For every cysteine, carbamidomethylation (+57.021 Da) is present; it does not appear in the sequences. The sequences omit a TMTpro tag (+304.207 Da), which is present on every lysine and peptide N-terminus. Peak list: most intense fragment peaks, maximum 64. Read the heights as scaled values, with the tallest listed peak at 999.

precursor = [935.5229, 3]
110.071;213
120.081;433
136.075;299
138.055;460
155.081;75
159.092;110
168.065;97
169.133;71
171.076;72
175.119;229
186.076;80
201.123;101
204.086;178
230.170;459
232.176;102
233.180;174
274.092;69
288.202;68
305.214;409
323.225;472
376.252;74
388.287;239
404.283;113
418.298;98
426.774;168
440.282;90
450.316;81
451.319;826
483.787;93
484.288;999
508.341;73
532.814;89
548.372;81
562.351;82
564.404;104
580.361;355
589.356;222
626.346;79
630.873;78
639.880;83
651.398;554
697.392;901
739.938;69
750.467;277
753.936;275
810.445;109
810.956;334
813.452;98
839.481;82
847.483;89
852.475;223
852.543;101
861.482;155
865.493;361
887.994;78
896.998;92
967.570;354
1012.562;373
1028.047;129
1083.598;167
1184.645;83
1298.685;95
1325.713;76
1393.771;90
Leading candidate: KDDPLTN[Deamidated]LNTAFDVAEK, confident
Modifications: deamidation on N7; Precursor error: +1.5 ppm; Matched intensity: 63%; Bonds covered: 15 of 16; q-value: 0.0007; Source protein: Alpha-actinin-1 (ACTN1, P12814); Protein positions: 198-214; Organism: Homo sapiens
Fragment matches:
110.071;213 <unassigned>
120.081;433 <Imm-F>
136.075;299 <unassigned>
138.055;460 <unassigned>
155.081;75 <unassigned>
159.092;110 <unassigned>
168.065;97 <unassigned>
169.133;71 <unassigned>
171.076;72 <unassigned>
175.119;229 <unassigned>
186.076;80 <unassigned>
201.123;101 <unassigned>
204.086;178 <unassigned>
230.170;459 <unassigned>
232.176;102 <unassigned>
233.180;174 <unassigned>
274.092;69 <unassigned>
288.202;68 <unassigned>
305.214;409 <cleaved tag>
323.225;472 <unassigned>
376.252;74 <unassigned>
388.287;239 <unassigned>
404.283;113 <unassigned>
418.298;98 <unassigned>
426.774;168 <b2^2+>
440.282;90 <unassigned>
450.316;81 <unassigned>
451.319;826 <y1>
483.787;93 <unassigned>
484.288;999 <b3^2+>
508.341;73 <unassigned>
532.814;89 <b4^2+>
548.372;81 <unassigned>
562.351;82 <y2-18>
564.404;104 <unassigned>
580.361;355 <y2>
589.356;222 <b5^2+>
626.346;79 <unassigned>
630.873;78 <b6-18^2+>
639.880;83 <b6^2+>
651.398;554 <y3>
697.392;901 <b7^2+>
739.938;69 <unassigned>
750.467;277 <y4>
753.936;275 <b8^2+>
810.445;109 <unassigned>
810.956;334 <b9^2+>
813.452;98 <unassigned>
839.481;82 <unassigned>
847.483;89 <y5-18>
852.475;223 <b10-18^2+>
852.543;101 <b2>
861.482;155 <b10^2+>
865.493;361 <y5>
887.994;78 <b11-18^2+>
896.998;92 <b11^2+>
967.570;354 <b3>
1012.562;373 <y6>
1028.047;129 <b13^2+>
1083.598;167 <y7>
1184.645;83 <y8>
1298.685;95 <y9>
1325.713;76 <unassigned>
1393.771;90 <b7>

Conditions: The sample under study is from Homo sapiens. The digesting enzyme was trypsin. Recorded with HCD fragmentation (instrument: Orbitrap Exploris 480).